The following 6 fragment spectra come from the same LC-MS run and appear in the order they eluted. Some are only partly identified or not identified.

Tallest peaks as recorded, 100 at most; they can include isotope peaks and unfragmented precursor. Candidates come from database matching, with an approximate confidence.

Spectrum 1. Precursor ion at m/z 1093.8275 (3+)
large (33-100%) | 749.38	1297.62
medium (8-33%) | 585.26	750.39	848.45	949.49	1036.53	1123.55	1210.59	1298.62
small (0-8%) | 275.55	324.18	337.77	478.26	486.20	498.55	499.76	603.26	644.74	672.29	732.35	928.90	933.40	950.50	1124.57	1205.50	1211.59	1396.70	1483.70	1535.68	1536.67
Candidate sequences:
1. SSSSHVSSSSSGQSSGVSSSSVSSSSTVPSSTTTR [90%]
Chemical formula: C125H211N41O62
From protein: Keratin, type I cytoskeletal 13 isoform X2 (LOC106587764, A0A1S3PW20)
Observed mass: 3278.461 Da
Stretches of unproven order: S1-H5, S11-Q13, S14-V17, P29-S31, T32-R35
Fragment ions:
749.38  y7
1297.62  y13
750.39  y7 13C
1036.53  y10
1210.59  y12
949.49  y9
848.45  y8
1123.55  y11
585.26  b6
1298.62  y13 13C
1535.68  b17
1205.50  b13
1211.59  y12 13C
933.40  b10
1396.70  y14
950.50  y9 13C
478.26  y4
672.29  b7
1483.70  y15
1536.67  b17 13C
603.26  b13++
732.35  y7-NH3
486.20  b5

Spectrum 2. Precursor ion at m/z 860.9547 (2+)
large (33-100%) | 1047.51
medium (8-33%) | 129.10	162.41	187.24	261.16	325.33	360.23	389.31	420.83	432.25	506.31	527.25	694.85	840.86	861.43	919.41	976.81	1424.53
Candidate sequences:
1. IFVWKGPSASTDERK [90%]
Chemical formula: C78H121N21O23
From protein: Gelsolin (LOC106584171, A0A1S3PAL0)
Observed mass: 1719.895 Da
Stretches of unproven order: I1-F2, W4-K5, G6-D12, E13-K15
Fragment ions:
1047.51  y10
432.25  y3
261.16  b2
360.23  b3
129.10  y1-H2O

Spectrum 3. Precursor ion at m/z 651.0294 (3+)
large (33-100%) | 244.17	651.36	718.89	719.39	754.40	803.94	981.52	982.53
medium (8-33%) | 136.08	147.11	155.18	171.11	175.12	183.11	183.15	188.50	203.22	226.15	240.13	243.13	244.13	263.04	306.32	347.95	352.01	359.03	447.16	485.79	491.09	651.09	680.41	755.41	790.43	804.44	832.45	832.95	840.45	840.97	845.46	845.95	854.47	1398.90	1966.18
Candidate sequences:
1. RIPLAEWDARIDAVTPK [90%]
Chemical formula: C88H143N25O25
From protein: Cytochrome b-c1 complex subunit 1, mitochondrial (LOC106565806, A0A1S3LCZ9)
Observed mass: 1950.066 Da
Stretches of unproven order: R1-E6, W7-D8, A9-D12
Fragment ions:
981.52  b8
244.17  y2
718.89  b12++
754.40  b13++
719.39  b12++ 13C
803.94  b14++
982.53  b8 13C
485.79  y9++
804.44  b14++ 13C
832.95  y15-NH3++
226.15  y2-H2O
147.11  y1
845.46  b15-H2O++
832.45  y15-H2O++
175.12  b3-H2O++
680.41  b6
854.47  b15++
171.11  AV internal

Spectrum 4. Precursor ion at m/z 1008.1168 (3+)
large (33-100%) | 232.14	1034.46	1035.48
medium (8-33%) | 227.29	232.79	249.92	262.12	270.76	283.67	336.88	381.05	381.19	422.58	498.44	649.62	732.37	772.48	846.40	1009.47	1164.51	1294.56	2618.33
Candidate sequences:
1. GFGFVKYDNAEDAKDAMEGMNGQSLDGR [60%]
Observed mass: 3021.329 Da
Fragment ions:
1034.46  y10
232.14  y2
1294.56  y12
846.40  y8
262.12  b3
732.37  y7

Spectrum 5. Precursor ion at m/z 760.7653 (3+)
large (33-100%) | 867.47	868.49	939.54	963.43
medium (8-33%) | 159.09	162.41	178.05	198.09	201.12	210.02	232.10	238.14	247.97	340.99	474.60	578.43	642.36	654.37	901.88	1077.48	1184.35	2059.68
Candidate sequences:
1. AVREVSPQLFTIATLTGHAIR [90%]
Chemical formula: C102H170N30O29
Observed mass: 2279.274 Da
Stretches of unproven order: A1-S6, P7-Q8, L9-I12, T14-L15, T16-R21
Fragment ions:
868.49  y8
939.54  y9
867.47  b8
654.37  y6
642.36  b6

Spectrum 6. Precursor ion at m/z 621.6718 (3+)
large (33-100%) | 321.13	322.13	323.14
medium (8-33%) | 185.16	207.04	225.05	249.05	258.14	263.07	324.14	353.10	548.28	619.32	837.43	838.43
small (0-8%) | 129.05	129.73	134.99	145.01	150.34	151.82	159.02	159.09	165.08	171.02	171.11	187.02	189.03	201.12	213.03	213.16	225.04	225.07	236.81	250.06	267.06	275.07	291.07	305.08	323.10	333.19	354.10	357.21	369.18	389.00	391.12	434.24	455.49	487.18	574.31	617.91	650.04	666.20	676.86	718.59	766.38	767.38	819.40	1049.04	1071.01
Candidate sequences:
1. VISGLVEGTAVAFANTWK [90%]
Chemical formula: C86H135N21O25
Observed mass: 1861.994 Da
Stretches of unproven order: V1-I2, S3-G4, L5-V11, W17-K18
Fragment ions:
185.16  a2
837.43  y7
838.43  y7 13C
548.28  y4
619.32  y5
213.16  b2
766.38  y6
357.21  b4
434.24  y3
333.19  y2
767.38  y6 13C
159.09  immonium W

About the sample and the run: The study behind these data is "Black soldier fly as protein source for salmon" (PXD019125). Species sampled: Salmo salar. Conditions of this sample: material: skin mucus; time: 7 weeks of feeding. Proteins were proteolysed with trypsin. Measured on Q Exactive (HCD).